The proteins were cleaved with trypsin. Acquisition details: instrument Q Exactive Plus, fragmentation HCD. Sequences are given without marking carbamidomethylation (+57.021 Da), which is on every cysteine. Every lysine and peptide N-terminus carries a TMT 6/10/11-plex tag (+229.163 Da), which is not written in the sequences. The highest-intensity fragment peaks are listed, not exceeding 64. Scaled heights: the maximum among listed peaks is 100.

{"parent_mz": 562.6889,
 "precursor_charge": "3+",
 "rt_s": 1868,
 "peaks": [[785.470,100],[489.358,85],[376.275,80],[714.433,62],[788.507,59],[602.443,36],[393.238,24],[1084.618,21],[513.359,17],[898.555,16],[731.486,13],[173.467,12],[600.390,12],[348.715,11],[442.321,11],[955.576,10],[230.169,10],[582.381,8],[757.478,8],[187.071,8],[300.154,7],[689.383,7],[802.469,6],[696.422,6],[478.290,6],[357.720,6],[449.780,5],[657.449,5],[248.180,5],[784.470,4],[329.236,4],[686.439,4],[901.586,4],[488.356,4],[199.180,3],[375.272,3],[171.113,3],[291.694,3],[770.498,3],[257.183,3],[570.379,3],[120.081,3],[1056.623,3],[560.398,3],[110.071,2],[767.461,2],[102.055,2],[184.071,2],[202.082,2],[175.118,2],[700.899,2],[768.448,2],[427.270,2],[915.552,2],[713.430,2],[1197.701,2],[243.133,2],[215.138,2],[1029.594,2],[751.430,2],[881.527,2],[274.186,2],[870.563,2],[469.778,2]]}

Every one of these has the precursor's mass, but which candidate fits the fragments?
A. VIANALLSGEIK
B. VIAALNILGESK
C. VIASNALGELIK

VIASNALGELIK, choice C. Matched ions (b and y): 6 for A, 4 for B and 16 for C.

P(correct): 0.99
Assigned peaks: 785.470 (b6) | 489.358 (y2) | 376.275 (y1) | 714.433 (b5) | 788.507 (y5) | 602.443 (y3) | 1084.618 (b9) | 513.359 (b3) | 898.555 (b7) | 731.486 (y4) | 600.390 (b4) | 442.321 (b2) | 955.576 (b8) | 230.169 (tag ion) | 582.381 (b4-H2O) | 757.478 (a6) | 187.071 (internal-GE) | 300.154 (internal-LGE) | 696.422 (b5-H2O) | 329.236 (b1) | 686.439 (a5) | 901.586 (y6) | 171.113 (internal-LG) | 770.498 (y5-H2O) | 1056.623 (a9) | 767.461 (b6-H2O) | 102.055 (imm E) | 184.071 (internal-SN-H2O) | 202.082 (internal-SN) | 768.448 (b6-NH3) | 1197.701 (b10) | 243.133 (internal-EL) | 215.138 (internal-EL-CO) | 881.527 (b7-NH3) | 870.563 (a7)